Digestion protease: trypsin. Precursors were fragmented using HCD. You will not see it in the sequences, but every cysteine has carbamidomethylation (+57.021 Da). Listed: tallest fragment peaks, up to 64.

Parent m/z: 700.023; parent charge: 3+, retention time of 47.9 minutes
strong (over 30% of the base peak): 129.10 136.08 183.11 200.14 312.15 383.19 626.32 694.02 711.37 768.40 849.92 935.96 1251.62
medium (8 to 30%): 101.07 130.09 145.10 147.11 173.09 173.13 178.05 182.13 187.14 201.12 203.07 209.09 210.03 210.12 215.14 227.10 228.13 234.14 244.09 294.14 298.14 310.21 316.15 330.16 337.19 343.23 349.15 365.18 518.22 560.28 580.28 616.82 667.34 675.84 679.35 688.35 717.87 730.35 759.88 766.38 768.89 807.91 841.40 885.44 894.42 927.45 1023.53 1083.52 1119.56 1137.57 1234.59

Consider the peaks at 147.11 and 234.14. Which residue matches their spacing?
The residue mass of serine (S) is 87.03, which matches the gap of 87.03.

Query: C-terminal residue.
K (lysine).

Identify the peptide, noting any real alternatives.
{"QVTAYNAVNNSTVSRTSASK": "very strong"}

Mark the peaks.
101.07	a1
129.10	y1-H2O
130.09	y1-NH3
136.08	Y immonium
145.10	int. TA-CO
147.11	y1
173.09	int. TA
173.13	int. VT-CO
183.11	int. VT-H2O
200.14	a2
201.12	int. VT
210.12	b2-H2O
228.13	b2
234.14	y2
312.15	b3-NH3
349.15	int. AYN
383.19	b4-NH3
560.28	y11-H2O++
626.32	y12++
667.34	y13-NH3++
675.84	y13++
694.02	precursor-H2O+++
711.37	y14++
730.35	b7-H2O
759.88	y15-NH3++
841.40	y16-NH3++
849.92	y16++
885.44	y17++
927.45	y18-NH3++
935.96	y18++
1023.53	y10
1119.56	y11-H2O
1137.57	y11
1234.59	y12-NH3
1251.62	y12

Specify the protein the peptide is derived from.
Plexin-A4 (PLXNA4, Q9HCM2), residues 1601 to 1620.

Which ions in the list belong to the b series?
b2.

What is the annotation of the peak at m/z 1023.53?
m/z 1023.53, ion y10, the last 10 residues (STVSRTSASK), charge 1+.